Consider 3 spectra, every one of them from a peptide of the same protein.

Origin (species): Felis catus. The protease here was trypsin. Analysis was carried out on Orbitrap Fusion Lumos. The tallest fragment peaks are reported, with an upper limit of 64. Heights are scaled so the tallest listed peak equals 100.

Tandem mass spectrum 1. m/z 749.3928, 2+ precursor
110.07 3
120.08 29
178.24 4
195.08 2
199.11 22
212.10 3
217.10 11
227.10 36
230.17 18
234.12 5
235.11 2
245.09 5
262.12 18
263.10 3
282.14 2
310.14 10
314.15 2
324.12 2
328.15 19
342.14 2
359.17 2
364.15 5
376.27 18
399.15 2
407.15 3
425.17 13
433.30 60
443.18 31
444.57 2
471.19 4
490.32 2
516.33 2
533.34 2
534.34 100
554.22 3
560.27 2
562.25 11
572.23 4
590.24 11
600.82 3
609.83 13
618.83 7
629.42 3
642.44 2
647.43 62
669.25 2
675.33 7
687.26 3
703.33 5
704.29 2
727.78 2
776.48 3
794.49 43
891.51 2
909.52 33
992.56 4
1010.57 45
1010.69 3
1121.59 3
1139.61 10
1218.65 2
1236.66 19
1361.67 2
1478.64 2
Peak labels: imm F (120.08), internal PE-CO (199.11), internal NP (212.10), internal PE (227.10), cleaved tag (230.17), a2 (234.12), internal DF-CO (235.11), b2-NH3 (245.09), b2 (262.12), internal DF (263.10), internal PET-H2O (310.14), internal PET (328.15), b3-NH3 (342.14), b3 (359.17), internal TDF (364.15), y1 (376.27), y2 (433.30), internal PETD (443.18), b4-NH3 (471.19), y3-H2O (516.33), y3 (534.34), b5-NH3 (572.23), internal PETDF (590.24), y9-H2O++ (609.83), y9++ (618.83), y4-H2O (629.42), y4 (647.43), b6-NH3 (687.26), internal PETDFL (703.33), b6 (704.29), y5-H2O (776.48), y5 (794.49), y6-H2O (891.51), y6 (909.52), y7-H2O (992.56), y7 (1010.57), y8-H2O (1121.59), y8 (1139.61), y9-H2O (1218.65), y9 (1236.66)
Putative IDs:
- FNPETDFLTGK[TMT6plex]: firm, 99%

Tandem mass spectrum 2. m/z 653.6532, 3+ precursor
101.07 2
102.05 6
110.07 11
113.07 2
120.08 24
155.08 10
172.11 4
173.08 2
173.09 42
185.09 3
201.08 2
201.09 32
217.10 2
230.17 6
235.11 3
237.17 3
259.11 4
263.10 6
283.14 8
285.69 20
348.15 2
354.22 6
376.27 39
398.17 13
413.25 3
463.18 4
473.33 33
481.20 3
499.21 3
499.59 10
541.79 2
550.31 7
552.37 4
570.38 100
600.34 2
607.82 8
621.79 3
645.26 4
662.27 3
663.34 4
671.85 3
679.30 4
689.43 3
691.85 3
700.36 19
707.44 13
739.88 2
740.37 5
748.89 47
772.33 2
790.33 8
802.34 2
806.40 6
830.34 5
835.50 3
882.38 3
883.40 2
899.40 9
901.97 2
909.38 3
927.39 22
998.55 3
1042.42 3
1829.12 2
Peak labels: imm Q (101.07), imm E (102.05), imm H (110.07), imm F (120.08), internal PG (155.08), a2 (173.09), b2 (201.09), cleaved tag (230.17), internal FD-CO (235.11), y2++ (237.17), internal FD (263.10), internal PGQ (283.14), y3++ (285.69), b3 (348.15), y4++ (354.22), y1 (376.27), internal DPGQ (398.17), b4 (463.18), y2 (473.33), internal PGQDT (499.21), y7-NH3++ (541.79), y7++ (550.31), y3-H2O (552.37), y3 (570.38), y8++ (607.82), y9-NH3++ (663.34), y9++ (671.85), y4-H2O (689.43), y10-NH3++ (691.85), y10++ (700.36), y4 (707.44), y11-H2O++ (739.88), y11-NH3++ (740.37), y11++ (748.89), y12++ (806.40), y5 (835.50), y6 (998.55)
Putative IDs:
- AEFDPGQDTYQHPPK[TMT6plex]: firm, 99%

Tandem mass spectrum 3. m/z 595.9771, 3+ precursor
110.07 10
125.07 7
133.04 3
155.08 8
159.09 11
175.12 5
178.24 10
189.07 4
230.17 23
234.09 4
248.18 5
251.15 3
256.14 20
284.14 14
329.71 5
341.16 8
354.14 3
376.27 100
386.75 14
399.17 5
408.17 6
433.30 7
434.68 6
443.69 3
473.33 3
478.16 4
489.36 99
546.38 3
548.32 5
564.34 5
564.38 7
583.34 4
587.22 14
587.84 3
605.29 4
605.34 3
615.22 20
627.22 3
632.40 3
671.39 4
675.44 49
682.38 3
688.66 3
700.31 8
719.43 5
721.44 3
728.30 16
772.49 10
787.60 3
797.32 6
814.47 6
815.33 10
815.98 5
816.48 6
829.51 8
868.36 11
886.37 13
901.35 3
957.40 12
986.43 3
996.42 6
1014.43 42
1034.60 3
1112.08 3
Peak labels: imm H (110.07), a1 (133.04), internal GP (155.08), imm W (159.09), cleaved tag (230.17), a2 (234.09), internal HI (251.15), internal PW-CO (256.14), internal PW (284.14), y3-NH3++ (329.71), internal GPW (341.16), internal TDH (354.14), y1 (376.27), y4++ (386.75), b7-H2O++ (399.17), b7++ (408.17), b8-H2O++ (434.68), b8++ (443.69), b4 (478.16), y2 (489.36), a5 (587.22), b5 (615.22), y3 (675.44), a6 (700.31), b6 (728.30), y4 (772.49), b7-H2O (797.32), b7 (815.33), y5 (829.51), b8-H2O (868.36), b8 (886.37), b9 (957.40), a10 (986.43), b10-H2O (996.42), b10 (1014.43)
Putative IDs:
- C[Carbamidomethyl]TTDHISAAGPWLK[TMT6plex]: firm, 99%

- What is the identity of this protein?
  Aconitate hydratase, mitochondrial (ACO2, A0ABI8ADN6).

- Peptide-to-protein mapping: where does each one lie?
  FNPETDFLTGK (514-524), AEFDPGQDTYQHPPK (542-556), CTTDHISAAGPWLK (599-612).

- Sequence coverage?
  5% coverage, from 40 of 788 residues.